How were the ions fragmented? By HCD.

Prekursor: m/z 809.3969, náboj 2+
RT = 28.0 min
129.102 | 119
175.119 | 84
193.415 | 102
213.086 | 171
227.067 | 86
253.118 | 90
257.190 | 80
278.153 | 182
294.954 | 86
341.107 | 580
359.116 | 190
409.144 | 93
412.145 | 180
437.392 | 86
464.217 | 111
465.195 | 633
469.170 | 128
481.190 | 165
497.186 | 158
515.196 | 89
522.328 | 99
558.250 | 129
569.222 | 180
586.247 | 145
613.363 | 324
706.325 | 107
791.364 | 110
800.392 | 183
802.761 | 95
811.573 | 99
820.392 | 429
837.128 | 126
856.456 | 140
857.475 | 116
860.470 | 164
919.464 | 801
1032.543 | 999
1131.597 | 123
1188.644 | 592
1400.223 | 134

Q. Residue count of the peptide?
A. Residue count: 15.

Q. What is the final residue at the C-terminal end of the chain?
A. Lysine (K).

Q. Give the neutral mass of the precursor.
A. The m/z less the proton mass (1.00728), all multiplied by 2, is 1616.779 Da.

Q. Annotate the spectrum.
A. 278.15 (y2 +MK), 464.22 (y4 +GE), 820.39 (y7 +NNK), 919.46 (y8 +V), 1032.54 (y9 +I), 1131.60 (y10 +V), 1188.64 (y11 +G), 359.12 (b3 +EDN), 586.25 (b6 +AGV), 129.10 (y1-18), 227.07 (b2-18), 341.11 (b3-18), 412.15 (b4-18), 469.17 (b5-18), 569.22 (b6-17), 558.25 (a6), 800.39 (precursor-18^2)

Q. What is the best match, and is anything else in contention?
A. EDNAGVIVNNKGEMK
Estimated probability: 99%

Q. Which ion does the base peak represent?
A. Ion: y9. m/z: 1032.543. Corresponds to the last 9 residues (IVNNKGEMK), charge 1+.